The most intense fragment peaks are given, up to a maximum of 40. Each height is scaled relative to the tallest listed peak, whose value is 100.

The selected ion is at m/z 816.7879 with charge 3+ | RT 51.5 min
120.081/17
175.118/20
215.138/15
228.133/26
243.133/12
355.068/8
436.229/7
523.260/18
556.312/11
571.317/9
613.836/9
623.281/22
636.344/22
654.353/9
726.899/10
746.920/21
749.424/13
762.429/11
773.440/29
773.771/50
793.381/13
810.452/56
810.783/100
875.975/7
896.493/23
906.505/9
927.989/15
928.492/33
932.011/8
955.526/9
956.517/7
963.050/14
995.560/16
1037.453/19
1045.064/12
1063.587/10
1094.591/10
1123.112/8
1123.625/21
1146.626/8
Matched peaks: 175.118 is y1 +R | 436.229 is y4 +GGF | 523.260 is y5 +S | 636.344 is y6 +I | 749.424 is y7 +L | 896.493 is y8 +F | 995.560 is y9 +V | 1123.625 is y10 +Q | 746.920 is y13(2+) +RNV | 932.011 is y16(2+) +LQE | 773.440 is y20(3+) | 243.133 is b2 +EL | 955.526 is b8 | 556.312 is b9(2+) +R | 726.899 is b12(2+) +NVQ | 906.505 is b15(2+) +VFL | 963.050 is b16(2+) +I | 1063.587 is b19(2+) +SGG | 1045.064 is y18-17(2+) | 1094.591 is b9-17 | 654.353 is b11-17(2+) | 215.138 is a2 | 810.452 is precursor-18(3+) | 810.783 is precursor-17(3+) | 228.133 is internal VQ | 120.081 is immonium F | 773.771 is y20(3+) 13C
Candidate sequences:
* ELVSRLQERNVQVFLISGGFR picked at isotope +1 (highly likely)
PTMs: none
Intensity explained: 77%
Protein: Phosphoserine phosphatase (PSPH, P78330)
Location: 93-113
Organism: Homo sapiens
Precursor neutral mass: 2447.342 Da (M+1 peak)
Order not shown by the fragments: V3-R5, L6-E8, N10-V11

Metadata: Species sampled: Homo sapiens. Peptides were produced with trypsin as the protease. MS/MS fragmentation: HCD.